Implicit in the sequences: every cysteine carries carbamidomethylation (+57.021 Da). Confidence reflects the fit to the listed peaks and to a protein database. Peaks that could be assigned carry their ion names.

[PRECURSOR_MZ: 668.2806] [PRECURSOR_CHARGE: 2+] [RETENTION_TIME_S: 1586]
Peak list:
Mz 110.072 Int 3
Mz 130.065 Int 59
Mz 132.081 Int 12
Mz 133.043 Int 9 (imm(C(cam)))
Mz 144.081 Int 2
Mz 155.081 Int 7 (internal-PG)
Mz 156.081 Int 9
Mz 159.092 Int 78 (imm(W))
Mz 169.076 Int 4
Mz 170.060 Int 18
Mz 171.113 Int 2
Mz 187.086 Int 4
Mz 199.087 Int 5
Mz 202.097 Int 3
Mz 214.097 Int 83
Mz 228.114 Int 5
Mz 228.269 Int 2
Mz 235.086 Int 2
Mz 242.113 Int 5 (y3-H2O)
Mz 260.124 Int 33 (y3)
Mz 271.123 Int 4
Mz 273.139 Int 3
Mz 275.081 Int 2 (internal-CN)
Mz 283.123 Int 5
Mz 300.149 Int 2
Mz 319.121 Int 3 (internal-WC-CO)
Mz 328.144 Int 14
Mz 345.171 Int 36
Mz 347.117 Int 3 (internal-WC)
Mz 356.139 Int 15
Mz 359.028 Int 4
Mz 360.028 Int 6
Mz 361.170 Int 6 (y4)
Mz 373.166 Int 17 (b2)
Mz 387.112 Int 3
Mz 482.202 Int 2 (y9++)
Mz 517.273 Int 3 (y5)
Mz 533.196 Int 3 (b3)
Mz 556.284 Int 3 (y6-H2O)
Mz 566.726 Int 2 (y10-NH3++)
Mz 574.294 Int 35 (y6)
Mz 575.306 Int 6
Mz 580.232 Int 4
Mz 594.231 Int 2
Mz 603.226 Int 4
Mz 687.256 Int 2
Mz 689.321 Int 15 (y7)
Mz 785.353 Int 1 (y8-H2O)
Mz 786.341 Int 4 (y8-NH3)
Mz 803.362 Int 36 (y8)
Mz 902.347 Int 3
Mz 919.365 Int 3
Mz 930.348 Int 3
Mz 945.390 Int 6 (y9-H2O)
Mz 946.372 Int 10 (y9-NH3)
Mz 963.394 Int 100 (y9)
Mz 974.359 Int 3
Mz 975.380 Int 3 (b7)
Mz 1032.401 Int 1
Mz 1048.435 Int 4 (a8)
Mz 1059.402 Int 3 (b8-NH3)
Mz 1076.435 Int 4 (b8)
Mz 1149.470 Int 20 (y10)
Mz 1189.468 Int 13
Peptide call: WWCNDGRTPGS
Confidence: 0.99
Explained intensity: 54%
Bonds covered: 8 of 10
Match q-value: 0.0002
From protein: Lysozyme C (LYZ, P00698)
Location: 80-90
Taxon: Gallus gallus

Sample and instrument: Derived from Caulobacter vibrioides. Experimental condition: strain: NA1000 derivative; material: cells; extract: anti-FLAG co-immunoprecipitation after formaldehyde crosslinking. Proteolytic enzyme: trypsin. Acquisition details: instrument Q Exactive Plus, fragmentation HCD.